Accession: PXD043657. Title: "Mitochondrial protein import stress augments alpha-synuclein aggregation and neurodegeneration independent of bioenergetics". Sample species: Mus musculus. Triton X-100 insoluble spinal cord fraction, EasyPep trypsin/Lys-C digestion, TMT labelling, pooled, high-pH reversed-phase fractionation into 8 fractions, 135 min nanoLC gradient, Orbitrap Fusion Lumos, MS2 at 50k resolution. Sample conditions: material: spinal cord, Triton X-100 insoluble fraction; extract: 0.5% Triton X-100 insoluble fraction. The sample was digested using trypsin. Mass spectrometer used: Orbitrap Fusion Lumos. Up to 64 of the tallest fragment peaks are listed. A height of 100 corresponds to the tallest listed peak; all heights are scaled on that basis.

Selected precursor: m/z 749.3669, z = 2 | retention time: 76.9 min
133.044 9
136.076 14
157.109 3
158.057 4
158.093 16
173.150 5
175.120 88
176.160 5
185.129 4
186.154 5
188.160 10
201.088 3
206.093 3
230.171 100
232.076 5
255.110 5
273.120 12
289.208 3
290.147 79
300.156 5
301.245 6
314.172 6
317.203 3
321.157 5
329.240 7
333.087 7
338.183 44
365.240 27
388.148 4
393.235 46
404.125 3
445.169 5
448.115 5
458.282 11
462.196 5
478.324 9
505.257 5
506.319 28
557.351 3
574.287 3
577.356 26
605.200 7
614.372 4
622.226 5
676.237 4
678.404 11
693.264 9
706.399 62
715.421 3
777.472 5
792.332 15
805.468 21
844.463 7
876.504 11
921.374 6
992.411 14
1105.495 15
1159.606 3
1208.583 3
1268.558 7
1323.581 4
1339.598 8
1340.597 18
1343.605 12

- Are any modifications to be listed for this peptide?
  Yes. To be listed: a TMT 6/10/11-plex tag on the N-terminus and carbamidomethylation on C7.

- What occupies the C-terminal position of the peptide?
  Arginine, symbol R.

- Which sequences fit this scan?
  {"(tmt)-YLAEVAC(cam)GDDR": 0.99}

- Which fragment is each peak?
  133.04  immonium C(cam)
136.08  immonium Y
157.11  y1-H2O
158.09  y1-NH3
175.12  y1
185.13  int. LA
201.09  int. AE
230.17  intact tag
232.08  int. AC(cam)
273.12  y2-NH3
290.15  y2
300.16  int. AEV
314.17  int. LAE
333.09  int. C(cam)GD
365.24  a1
388.15  y3-NH3
393.24  b1
404.13  int. AC(cam)GD
445.17  y4-NH3
448.12  int. C(cam)GDD
462.20  y4
478.32  a2
506.32  b2
577.36  b3
605.20  y5-NH3
622.23  y5
676.24  y6-NH3
678.40  a4
693.26  y6
706.40  b4
777.47  a5
792.33  y7
805.47  b5
876.50  b6
921.37  y8
992.41  y9
1105.50  y10
1208.58  b9

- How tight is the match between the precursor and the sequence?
  With a calculated m/z of 749.3639, the error comes to +4.0 ppm.